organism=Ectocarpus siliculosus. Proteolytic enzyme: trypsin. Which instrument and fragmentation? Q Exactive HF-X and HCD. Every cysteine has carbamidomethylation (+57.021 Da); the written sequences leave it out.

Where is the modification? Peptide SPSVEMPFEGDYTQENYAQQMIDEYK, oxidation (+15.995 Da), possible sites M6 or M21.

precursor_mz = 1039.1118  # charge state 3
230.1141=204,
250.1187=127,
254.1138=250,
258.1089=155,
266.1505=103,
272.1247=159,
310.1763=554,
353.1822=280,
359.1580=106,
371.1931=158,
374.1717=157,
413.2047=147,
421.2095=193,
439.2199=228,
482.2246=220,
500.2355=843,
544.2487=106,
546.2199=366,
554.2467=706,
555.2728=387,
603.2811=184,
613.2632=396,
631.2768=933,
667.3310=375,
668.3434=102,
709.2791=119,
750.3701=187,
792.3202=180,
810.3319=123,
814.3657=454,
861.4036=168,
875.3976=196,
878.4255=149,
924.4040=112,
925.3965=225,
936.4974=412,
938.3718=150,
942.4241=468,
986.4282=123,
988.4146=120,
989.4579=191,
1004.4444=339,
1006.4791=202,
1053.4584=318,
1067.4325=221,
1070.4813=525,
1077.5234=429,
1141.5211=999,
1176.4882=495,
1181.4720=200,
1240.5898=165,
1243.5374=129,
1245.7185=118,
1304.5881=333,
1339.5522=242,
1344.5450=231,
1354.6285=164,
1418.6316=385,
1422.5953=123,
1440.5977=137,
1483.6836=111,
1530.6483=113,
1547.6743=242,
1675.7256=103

M21 is the modified position, so the peptide reads SPSVEMPFEGDYTQENYAQQM(+15.99)IDEYK. Supporting ion data: b6 at 631.2768, y8 at 1070.4813 and y9 at 1141.5211. Fit: M21, not M6.

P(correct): 0.99
Annotation: [(1141.5211, "y9"), (631.2768, "b6"), (500.2355, "b5"), (554.2467, "y4"), (310.1763, "y2"), (1070.4813, "y8"), (1176.4882, "b11"), (942.4241, "y7"), (814.3657, "y6"), (1077.5234, "y9-64"), (613.2632, "b6-18"), (1418.6316, "y11"), (667.3310, "y5"), (546.2199, "internal PFEGD"), (1004.4444, "b9"), (1304.5881, "y10"), (1053.4584, "y8-17"), (353.1822, "b4-18"), (254.1138, "b3-18"), (1547.6743, "y12"), (1339.5522, "b12"), (439.2199, "y3"), (925.3965, "y7-17"), (482.2246, "b5-18"), (230.1141, "internal TQ"), (1006.4791, "y8-64"), (875.3976, "b8"), (421.2095, "y3-18"), (750.3701, "y6-64"), (603.2811, "a6"), (1240.5898, "y10-64"), (1354.6285, "y11-64"), (272.1247, "b3"), (371.1931, "b4"), (374.1717, "internal PFE"), (258.1089, "internal QE"), (878.4255, "y7-64"), (413.2047, "internal PSVE"), (1440.5977, "b13"), (1422.5953, "y23(2+)"), (986.4282, "b9-18"), (709.2791, "internal PFEGDY"), (1530.6483, "y12-17"), (359.1580, "internal TQE"), (1675.7256, "y13")]